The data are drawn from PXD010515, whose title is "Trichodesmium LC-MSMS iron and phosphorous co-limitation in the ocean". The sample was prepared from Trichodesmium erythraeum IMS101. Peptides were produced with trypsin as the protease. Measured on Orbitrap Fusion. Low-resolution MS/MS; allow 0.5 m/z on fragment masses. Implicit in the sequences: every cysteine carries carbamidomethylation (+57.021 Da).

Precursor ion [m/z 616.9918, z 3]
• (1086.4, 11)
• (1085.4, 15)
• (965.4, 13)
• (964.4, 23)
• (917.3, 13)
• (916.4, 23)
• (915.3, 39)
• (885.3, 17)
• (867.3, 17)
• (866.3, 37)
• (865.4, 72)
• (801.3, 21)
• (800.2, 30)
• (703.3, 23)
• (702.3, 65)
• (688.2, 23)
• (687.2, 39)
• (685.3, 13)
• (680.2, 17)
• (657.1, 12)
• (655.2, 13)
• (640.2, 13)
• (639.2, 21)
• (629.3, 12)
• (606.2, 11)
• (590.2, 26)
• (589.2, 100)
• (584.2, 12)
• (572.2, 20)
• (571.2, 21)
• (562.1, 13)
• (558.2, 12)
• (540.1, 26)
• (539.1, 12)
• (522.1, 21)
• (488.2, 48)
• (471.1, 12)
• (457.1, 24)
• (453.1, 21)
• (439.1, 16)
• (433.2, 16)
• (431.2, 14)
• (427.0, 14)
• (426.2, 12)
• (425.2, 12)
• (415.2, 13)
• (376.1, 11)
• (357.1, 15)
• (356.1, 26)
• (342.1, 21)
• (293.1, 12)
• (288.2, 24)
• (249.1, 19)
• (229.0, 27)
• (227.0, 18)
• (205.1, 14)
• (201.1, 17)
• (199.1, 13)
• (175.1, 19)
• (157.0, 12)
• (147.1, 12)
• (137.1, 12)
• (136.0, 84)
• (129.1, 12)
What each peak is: y1 +K at 147.1; y4 +NGL at 431.2; y5 +G at 488.2; y6 +T at 589.2; y7 +I at 702.3; y8 +Y at 865.4; y8++ at 433.2; b2 +ID at 229.0; b5 +PEE at 584.2; b8 +TTV at 885.3; y5-NH3 at 471.1; a2 at 201.1; b6 or y7-NH3 at 685.3; Y immonium at 136.0; y6 iso1 at 590.2; y7 iso1 at 703.3; y8 iso1 at 866.3
Call: IDPEETTVVYITGNGLK, secure
Molecular formula: C82H133N19O29 | Error: +1.0 ppm | Matched intensity: 42% | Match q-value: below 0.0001 | Precursor neutral mass: 1847.954 Da | Order not shown by the fragments: I1-D2, P3-E5, T6-V8, N14-L16